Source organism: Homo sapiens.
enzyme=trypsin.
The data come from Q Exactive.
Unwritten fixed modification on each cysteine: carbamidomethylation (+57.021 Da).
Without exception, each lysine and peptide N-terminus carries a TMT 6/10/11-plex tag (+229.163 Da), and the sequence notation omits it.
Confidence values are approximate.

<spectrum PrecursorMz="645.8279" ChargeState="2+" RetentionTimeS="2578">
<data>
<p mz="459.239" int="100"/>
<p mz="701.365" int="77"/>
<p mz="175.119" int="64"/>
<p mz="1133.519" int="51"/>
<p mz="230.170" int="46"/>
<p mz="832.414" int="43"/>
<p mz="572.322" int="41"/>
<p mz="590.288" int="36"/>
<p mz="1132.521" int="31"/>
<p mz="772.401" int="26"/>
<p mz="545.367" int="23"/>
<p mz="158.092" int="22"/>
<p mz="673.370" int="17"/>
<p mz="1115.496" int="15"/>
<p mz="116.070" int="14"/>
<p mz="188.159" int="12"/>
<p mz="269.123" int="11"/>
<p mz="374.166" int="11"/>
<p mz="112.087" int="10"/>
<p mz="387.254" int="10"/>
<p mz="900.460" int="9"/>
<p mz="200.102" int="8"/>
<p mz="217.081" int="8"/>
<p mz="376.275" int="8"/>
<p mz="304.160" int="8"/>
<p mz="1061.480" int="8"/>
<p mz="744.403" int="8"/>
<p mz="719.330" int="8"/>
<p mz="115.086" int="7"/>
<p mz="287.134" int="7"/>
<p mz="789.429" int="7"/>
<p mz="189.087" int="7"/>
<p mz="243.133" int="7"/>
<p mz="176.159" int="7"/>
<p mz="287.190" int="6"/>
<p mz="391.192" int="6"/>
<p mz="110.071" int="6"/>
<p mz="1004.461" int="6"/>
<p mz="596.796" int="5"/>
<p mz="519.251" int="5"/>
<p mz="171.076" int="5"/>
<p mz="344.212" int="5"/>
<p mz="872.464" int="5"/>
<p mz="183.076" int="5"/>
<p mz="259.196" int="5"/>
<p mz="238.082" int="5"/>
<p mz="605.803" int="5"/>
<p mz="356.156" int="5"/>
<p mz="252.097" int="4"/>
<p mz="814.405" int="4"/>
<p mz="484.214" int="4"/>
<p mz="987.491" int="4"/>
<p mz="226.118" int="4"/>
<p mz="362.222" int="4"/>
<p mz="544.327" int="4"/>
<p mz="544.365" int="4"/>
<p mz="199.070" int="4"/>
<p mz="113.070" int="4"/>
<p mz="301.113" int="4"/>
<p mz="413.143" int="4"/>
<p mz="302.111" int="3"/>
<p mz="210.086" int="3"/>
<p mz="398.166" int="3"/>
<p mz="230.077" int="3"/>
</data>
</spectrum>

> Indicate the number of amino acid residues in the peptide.
Number of residues: 10.

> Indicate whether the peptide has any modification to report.
Nope.

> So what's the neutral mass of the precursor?
Neutral mass: 1289.641 Da; formula: (m/z − 1.00728) × 2.

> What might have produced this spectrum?
GGDIEAQSER
Probability correct: 99%

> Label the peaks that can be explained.
b3	459.239
b5	701.365
y1	175.119
intact tag	230.170
y7	832.414
b4	572.322
y5	590.288
b6	772.401
y1-NH3	158.092
a5	673.370
y3-NH3	374.166
imm(R-NH3)	112.087
b7	900.460
AQ internal	200.102
SE internal	217.081
y2	304.160
a6	744.403
y6	719.330
y2-NH3	287.134
SE-CO internal	189.087
IE internal	243.133
b1	287.190
y3	391.192
y9	1004.461
y4	519.251
b2	344.212
a7	872.464
a1	259.196
y7-H2O	814.405
b8	987.491
a4	544.327
SE-H2O internal	199.070

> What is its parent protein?
Ankyrin repeat and KH domain-containing protein 1 (ANKHD1, Q8IWZ3), residues 1111 to 1120.

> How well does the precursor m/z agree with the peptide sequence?
Against the calculated m/z of 645.8280, the error is -0.2 ppm.

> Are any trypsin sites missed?
No missed cleavages.

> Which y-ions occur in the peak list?
y1, y2, y3, y4, y5, y6, y7 and y9.